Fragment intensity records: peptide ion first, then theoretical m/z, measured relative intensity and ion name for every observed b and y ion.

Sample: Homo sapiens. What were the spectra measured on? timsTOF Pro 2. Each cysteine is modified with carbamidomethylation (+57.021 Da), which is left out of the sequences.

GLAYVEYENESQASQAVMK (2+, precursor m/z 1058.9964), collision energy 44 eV
242.15/5977 [b3]
278.15/3218 [y2]
377.22/5059 [y3]
405.21/4482 [b4]
448.26/1265 [y4]
504.28/4138 [b5]
576.32/2644 [y5]
633.32/2988 [b6]
663.35/3218 [y6]
734.39/1265 [y7]
796.39/5171 [b7]
862.45/5400 [y8]
925.43/5630 [b8]
949.48/1265 [y9]
1078.52/1265 [y10]
1168.52/1494 [b10]
1192.56/10000 [y11]
1255.55/4827 [b11]
1321.61/2874 [y12]
1454.64/3218 [b13]
1484.67/1265 [y13]
1613.71/1840 [y14]

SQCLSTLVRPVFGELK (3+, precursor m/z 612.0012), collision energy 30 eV
260.20/728 [y2]
376.13/8364 [b3]
389.24/2000 [y3]
473.28/3818 [y8++]
522.81/5029 [y9++]
593.33/3577 [y5]
629.88/2303 [y11++]
673.40/10000 [y12++]
729.94/3999 [y13++]
789.45/4182 [y7]
809.95/2788 [y14++]
1044.62/2000 [y9]
1345.78/2485 [y12]

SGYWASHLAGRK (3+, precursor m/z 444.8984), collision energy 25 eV
360.24/1691 [y3]
384.73/10000 [y7++]
395.17/1765 [b7++]
420.25/3381 [y8++]
513.29/4192 [y9++]
544.36/6914 [y5]
593.79/4338 [b11++]
594.82/3457 [y10++]
681.42/3677 [y6]
768.45/2573 [y7]
839.48/3235 [y8]

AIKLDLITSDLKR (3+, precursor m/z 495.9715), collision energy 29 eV
303.21/2417 [y2]
309.68/7583 [y5++]
416.30/4614 [y3]
416.75/1208 [y7++]
426.31/1099 [b4]
473.29/5054 [y8++]
530.80/1318 [y9++]
531.32/7251 [y4]
541.33/6592 [b5]
618.36/8462 [y5]
651.39/9780 [y11++]
654.42/9009 [b6]
719.40/10000 [y6]
767.50/2417 [b7]
832.49/5825 [y7]
945.57/3076 [y8]
1060.60/2197 [y9]

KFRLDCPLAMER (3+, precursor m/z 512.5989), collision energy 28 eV
435.20/5151 [y3]
459.24/1818 [b7++]
506.24/10000 [y4]
619.32/833 [y5]
630.81/6440 [y10++]
660.38/6743 [b5]
704.35/3940 [y11++]
716.38/2878 [y6]
876.41/2878 [y7]

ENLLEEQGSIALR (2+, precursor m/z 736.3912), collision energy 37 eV
244.09/2695 [b2]
288.20/1797 [y2]
357.18/8442 [b3]
470.26/1317 [b4]
472.32/718 [y4]
559.36/3174 [y5]
599.30/1616 [b5]
616.38/2455 [y6]
728.35/778 [b6]
744.44/3892 [y7]
856.40/3413 [b7]
873.48/7783 [y8]
913.43/2275 [b8]
1002.52/10000 [y9]
1113.54/659 [b10]
1115.61/1257 [y10]
1228.69/3113 [y11]

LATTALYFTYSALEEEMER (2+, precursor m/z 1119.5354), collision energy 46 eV
571.34/8086 [b6]
734.41/2128 [b7]
881.48/10000 [b8]
1093.48/5317 [y9]
1256.55/2340 [y10]

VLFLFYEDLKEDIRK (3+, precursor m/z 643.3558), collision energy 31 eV
360.23/4727 [b3]
394.73/4636 [y6++]
416.30/3728 [y3]
451.28/7090 [y7++]
473.31/2000 [b4]
531.32/2091 [y4]
573.31/1091 [y9++]
654.84/5093 [y10++]
660.37/3181 [y5]
699.37/2455 [b11++]
728.38/10000 [y11++]
784.92/2546 [y12++]
788.46/3635 [y6]
813.43/2817 [b13++]
858.45/3274 [y13++]
901.55/909 [y7]
915.00/5820 [y14++]
1016.57/5547 [y8]
1145.62/6089 [y9]
1308.68/2363 [y10]
1455.75/909 [y11]

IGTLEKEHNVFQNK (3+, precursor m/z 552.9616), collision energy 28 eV
272.16/687 [b3]
375.20/3250 [y6++]
389.21/2438 [y3]
443.73/4438 [y7++]
454.75/6812 [b8++]
508.25/5000 [y8++]
511.77/2063 [b9++]
514.29/2250 [b5]
536.28/6748 [y4]
561.30/4062 [b10++]
572.30/5811 [y9++]
635.35/4312 [y5]
636.82/6313 [y10++]
642.38/1625 [b6]
693.36/10000 [y11++]
743.89/625 [y12++]
749.39/5498 [y6]
755.89/1625 [b13++]
772.40/3875 [y13++]
886.45/1375 [y7]
1015.50/3374 [y8]
1121.59/2000 [b10]
1143.59/3562 [y9]
1272.63/1750 [y10]

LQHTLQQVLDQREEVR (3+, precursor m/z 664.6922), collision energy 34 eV
274.19/1990 [y2]
379.21/1832 [b3]
403.23/1780 [y3]
408.72/2408 [y6++]
466.23/1885 [y7++]
480.26/1466 [b4]
532.27/3560 [y4]
572.31/1832 [y9++]
636.34/576 [y10++]
700.37/1414 [y11++]
756.91/5864 [y12++]
807.43/10000 [y13++]
816.43/1937 [y6]
875.96/7173 [y14++]
1044.54/1466 [y8]

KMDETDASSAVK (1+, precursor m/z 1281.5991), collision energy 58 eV
562.32/2325 [y6]
677.35/10000 [y7]
778.39/5581 [y8]
1036.43/8374 [b10]
1135.49/5347 [b11]
1153.50/2325 [y11]

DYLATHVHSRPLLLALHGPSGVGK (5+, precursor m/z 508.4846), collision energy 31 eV
204.13/4736 [y2]
279.10/3999 [b2]
351.17/1053 [b6++]
369.70/5581 [y8++]
447.26/9370 [y5]
544.31/10000 [y6]
601.33/7686 [y7]
679.91/6631 [y14++]
738.39/2632 [y8]
922.51/2527 [y10]